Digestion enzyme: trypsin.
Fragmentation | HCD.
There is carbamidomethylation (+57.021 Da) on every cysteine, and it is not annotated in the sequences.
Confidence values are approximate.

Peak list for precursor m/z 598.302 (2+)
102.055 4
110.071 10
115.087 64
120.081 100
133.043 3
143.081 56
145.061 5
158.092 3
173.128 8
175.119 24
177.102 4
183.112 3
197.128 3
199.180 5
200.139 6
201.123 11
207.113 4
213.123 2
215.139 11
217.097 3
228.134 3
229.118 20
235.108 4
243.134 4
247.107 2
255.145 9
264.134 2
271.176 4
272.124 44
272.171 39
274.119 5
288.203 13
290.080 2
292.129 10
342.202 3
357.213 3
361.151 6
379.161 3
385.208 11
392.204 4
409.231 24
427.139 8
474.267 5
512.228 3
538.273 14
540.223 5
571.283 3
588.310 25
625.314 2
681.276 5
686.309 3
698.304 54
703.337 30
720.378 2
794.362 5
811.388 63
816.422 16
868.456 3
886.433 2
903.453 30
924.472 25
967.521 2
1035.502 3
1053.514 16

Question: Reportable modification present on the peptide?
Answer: Yes. Modification(s): carbamylation on the N-terminus.

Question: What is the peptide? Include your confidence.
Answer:
  (+43.01)-VEILCEHPR, 99%

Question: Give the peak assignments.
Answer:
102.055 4 imm E
110.071 10 imm H
115.087 64 a1
120.081 100 ?
133.043 3 imm C(cam)
143.081 56 b1
145.061 5 ?
158.092 3 y1-NH3
173.128 8 ?
175.119 24 y1
177.102 4 ?
183.112 3 ?
197.128 3 ?
199.180 5 ?
200.139 6 ?
201.123 11 ?
207.113 4 ?
213.123 2 ?
215.139 11 internal-EI-CO
217.097 3 ?
228.134 3 ?
229.118 20 ?
235.108 4 ?
243.134 4 internal-EI
247.107 2 ?
255.145 9 y2-NH3
264.134 2 ?
271.176 4 ?
272.124 44 b2
272.171 39 y2
274.119 5 ?
288.203 13 ?
290.080 2 internal-CE
292.129 10 ?
342.202 3 ?
357.213 3 a3
361.151 6 ?
379.161 3 ?
385.208 11 b3
392.204 4 y3-NH3
409.231 24 y3
427.139 8 internal-CEH
474.267 5 ?
512.228 3 ?
538.273 14 y4
540.223 5 internal-LCEH
571.283 3 ?
588.310 25 ?
625.314 2 ?
681.276 5 y5-NH3
686.309 3 ?
698.304 54 y5
703.337 30 ?
720.378 2 ?
794.362 5 y6-NH3
811.388 63 y6
816.422 16 ?
868.456 3 ?
886.433 2 ?
903.453 30 ?
924.472 25 y7
967.521 2 ?
1035.502 3 y8-H2O
1053.514 16 y8